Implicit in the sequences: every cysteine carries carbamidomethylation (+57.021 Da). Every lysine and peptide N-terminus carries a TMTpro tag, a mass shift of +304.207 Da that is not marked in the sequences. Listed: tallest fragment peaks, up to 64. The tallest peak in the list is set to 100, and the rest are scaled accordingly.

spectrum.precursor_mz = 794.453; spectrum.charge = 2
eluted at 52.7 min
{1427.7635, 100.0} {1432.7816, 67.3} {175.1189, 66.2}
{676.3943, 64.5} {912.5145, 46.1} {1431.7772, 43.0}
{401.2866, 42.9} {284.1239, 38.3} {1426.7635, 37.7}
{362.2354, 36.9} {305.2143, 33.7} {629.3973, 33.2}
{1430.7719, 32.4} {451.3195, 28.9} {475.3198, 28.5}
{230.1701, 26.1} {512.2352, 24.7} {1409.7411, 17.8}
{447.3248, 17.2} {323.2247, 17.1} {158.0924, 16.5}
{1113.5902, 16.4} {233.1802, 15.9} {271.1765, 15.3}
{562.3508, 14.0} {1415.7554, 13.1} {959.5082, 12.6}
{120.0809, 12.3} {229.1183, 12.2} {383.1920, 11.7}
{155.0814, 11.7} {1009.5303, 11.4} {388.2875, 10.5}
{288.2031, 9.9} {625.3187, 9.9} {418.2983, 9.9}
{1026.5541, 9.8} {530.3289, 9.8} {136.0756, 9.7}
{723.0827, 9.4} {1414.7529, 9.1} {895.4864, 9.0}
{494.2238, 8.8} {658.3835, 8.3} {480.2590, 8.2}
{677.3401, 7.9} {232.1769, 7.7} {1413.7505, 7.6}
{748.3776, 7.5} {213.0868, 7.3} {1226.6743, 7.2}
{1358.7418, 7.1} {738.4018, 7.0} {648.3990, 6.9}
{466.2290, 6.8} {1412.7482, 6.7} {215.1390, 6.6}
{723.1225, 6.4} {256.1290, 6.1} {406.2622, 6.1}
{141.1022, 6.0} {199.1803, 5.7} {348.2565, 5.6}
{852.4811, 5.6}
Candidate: GLSNPGEVEILR
Probability correct: 0.99
PTMs: only the fixed ones
Matched intensity: 49%
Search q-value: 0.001
Source protein: Retinoic acid receptor RXR-beta (Rxrb, P49743)
Position in protein: 378-389
Precursor neutral mass: 1586.891 Da
Annotation: 175.1189 y1; 288.2031 y2; 401.2866 y3; 530.3289 y4; 629.3973 y5; 912.5145 y8; 1026.5541 y9; 1113.5902 y10; 1226.6743 y11; 362.2354 b1; 475.3198 b2; 562.3508 b3; 676.3943 b4; 959.5082 b7; 158.0924 y1-NH3; 271.1765 y2-NH3; 895.4864 y8-NH3; 1009.5303 y9-NH3; 658.3835 b4-H2O; 447.3248 a2; 648.3990 a4; 284.1239 internal PGE; 383.1920 internal PGEV; 512.2352 internal PGEVE; 625.3187 internal PGEVEI; 305.2143 whole tag

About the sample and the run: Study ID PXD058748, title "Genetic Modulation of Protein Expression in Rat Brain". Organism(s): Rattus norvegicus. Cleavage enzyme: trypsin. Peptides were fragmented with HCD and the spectra were recorded on Orbitrap Fusion.